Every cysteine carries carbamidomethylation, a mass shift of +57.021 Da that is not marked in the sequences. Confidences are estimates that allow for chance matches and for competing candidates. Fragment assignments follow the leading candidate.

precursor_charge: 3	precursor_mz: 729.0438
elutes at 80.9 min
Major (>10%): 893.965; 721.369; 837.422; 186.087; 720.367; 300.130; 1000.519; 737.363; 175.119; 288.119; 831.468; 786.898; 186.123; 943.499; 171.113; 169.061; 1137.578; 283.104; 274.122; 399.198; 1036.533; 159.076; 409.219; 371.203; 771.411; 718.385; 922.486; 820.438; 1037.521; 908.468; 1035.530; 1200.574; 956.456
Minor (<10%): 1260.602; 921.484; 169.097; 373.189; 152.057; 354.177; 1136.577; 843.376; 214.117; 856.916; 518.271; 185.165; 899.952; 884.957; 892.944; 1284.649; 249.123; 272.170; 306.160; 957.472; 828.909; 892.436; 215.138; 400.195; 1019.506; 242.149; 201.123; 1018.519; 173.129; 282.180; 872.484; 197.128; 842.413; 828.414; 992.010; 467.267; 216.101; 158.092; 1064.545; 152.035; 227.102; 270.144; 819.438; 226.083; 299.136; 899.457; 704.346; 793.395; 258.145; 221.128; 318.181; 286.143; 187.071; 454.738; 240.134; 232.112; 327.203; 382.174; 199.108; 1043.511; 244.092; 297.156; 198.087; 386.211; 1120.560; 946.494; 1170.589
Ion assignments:
y1 175.119
y4 518.271
y6 718.385
y7 831.468
y8 946.494
y11 1260.602
y13++ 737.363
y14++ 786.898
y15++ 837.422
y16++ 893.965
y17++ 943.499
y18++ 1000.519
y19++ 1064.545
b2 186.087
b3 300.130
b4 399.198
b17++ 884.957
y3-NH3 400.195
y15-H2O++ 828.414
y15-NH3++ 828.909
y18-NH3++ 992.010
b2-NH3 169.061
b3-NH3 283.104
b4-NH3 382.174
a2 158.092
a4 371.203
TV-CO internal 173.129
NV-CO internal 186.123
LT-H2O internal 197.128
TV internal 201.123
NV internal 214.117
LT internal 215.138
TVG-H2O internal 240.134
TVG internal 258.145
NVL internal 327.203
Rank 1: GQNVLTVGRGPCDLSLTNQR
Match probability: 0.99
Modified residues: only the fixed ones | Mass error: +1.2 ppm | Matched intensity: 50% | Bond coverage: 14 of 19 | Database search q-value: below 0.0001 | Taxon: Ruegeria pomeroyi | Observed mass: 2184.110 Da | Residues whose order the peaks leave open: G8-R9, G10-C12, S15-L16, N18-Q19

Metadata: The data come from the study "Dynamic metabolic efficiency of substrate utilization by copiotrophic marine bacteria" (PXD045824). Species in the dataset: Alteromonas macleodii and Ruegeria pomeroyi DSS-3. Experimental condition: strain: DSS-3; material: cells; medium: glucose + acetate. The proteins were cleaved with trypsin. Data acquired on Orbitrap Fusion.